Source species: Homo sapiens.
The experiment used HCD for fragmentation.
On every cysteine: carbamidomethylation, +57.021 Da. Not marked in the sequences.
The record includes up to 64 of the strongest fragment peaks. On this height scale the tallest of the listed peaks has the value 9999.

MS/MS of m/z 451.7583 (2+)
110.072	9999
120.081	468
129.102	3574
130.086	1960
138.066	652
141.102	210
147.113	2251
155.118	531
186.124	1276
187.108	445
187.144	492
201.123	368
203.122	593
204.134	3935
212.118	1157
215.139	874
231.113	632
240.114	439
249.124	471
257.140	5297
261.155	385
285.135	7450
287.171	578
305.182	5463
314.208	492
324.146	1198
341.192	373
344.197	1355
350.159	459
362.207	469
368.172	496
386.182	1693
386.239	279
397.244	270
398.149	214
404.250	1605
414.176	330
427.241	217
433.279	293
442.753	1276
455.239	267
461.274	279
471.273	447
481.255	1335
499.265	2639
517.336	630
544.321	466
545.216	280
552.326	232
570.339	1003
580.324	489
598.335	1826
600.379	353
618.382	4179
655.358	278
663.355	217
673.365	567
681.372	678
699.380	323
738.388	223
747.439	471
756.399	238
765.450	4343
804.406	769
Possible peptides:
1. HFTLVTGK: 99%
Chemical formula: C42H67N11O11 | Precursor mass error: -0.1 ppm | Matched intensity: 88% | Observed mass: 901.502 Da | Residues whose order the peaks leave open: none
Labelled peaks: 110.072: imm(H) | 120.081: imm(F) | 129.102: y(1)-18 | 130.086: y(1)-17 | 147.113: y(1) | 186.124: y(2)-18 | 187.108: y(2)-17 | 187.144: internal TL-28 | 201.123: internal VT | 204.134: y(2) | 215.139: internal TL | 231.113: internal FT-18 | 249.124: internal FT | 257.140: a(2) | 285.135: b(2) | 287.171: y(3)-18 | 305.182: y(3) | 314.208: internal TLV | 341.192: b(6)-18(2+) | 344.197: internal FTL-18 | 362.207: internal FTL | 368.172: b(3)-18 | 386.182: b(3) | 386.239: y(4)-18 | 404.250: y(4) | 442.753: p-18(2+) | 461.274: internal FTLV | 471.273: a(4) | 481.255: b(4)-18 | 499.265: b(4) | 517.336: y(5) | 570.339: a(5) | 580.324: b(5)-18 | 598.335: b(5) | 618.382: y(6) | 681.372: b(6)-18 | 699.380: b(6) | 738.388: b(7)-18 | 747.439: y(7)-18 | 756.399: b(7) | 765.450: y(7)